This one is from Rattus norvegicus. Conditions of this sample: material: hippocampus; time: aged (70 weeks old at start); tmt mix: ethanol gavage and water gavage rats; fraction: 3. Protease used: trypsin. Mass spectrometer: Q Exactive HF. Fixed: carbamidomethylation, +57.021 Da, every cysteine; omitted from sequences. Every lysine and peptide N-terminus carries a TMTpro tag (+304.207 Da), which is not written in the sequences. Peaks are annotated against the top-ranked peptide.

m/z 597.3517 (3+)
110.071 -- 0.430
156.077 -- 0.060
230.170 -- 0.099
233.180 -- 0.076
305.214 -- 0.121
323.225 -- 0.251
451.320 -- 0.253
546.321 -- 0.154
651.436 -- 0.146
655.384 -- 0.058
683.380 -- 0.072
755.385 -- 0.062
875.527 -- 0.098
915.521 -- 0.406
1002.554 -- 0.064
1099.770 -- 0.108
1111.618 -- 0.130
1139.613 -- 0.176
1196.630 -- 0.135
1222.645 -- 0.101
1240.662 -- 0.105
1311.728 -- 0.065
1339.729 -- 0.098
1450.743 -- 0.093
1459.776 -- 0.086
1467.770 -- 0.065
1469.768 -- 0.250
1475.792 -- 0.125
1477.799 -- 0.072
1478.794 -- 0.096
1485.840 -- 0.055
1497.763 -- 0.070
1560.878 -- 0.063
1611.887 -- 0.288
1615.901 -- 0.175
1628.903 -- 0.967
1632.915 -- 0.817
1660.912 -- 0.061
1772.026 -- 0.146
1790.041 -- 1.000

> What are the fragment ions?
y(1) +K at 451.320, y(3) +TV at 651.436, y(5) +SH at 875.527, b(5) at 915.521, b(6) +S at 1002.554, b(7) +H at 1139.613, b(8) +T at 1240.662, b(9) +V at 1339.729, b(8)-18 at 1222.645, a(7) at 1111.618, a(9) at 1311.728, precursor at 1790.041, imm. H at 110.071, cleaved tag at 305.214

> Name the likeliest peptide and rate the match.
LREPDSHTVK, probability 99%

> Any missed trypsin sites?
1, after R2.

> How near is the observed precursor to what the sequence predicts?
m/z calculated: 597.3521. Resulting error: -0.6 ppm.

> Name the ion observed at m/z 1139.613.
The signal at m/z 1139.613 is annotated b(7): the first 7 residues (LREPDSH), charge 1+.

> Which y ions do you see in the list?
y1, y3 and y5.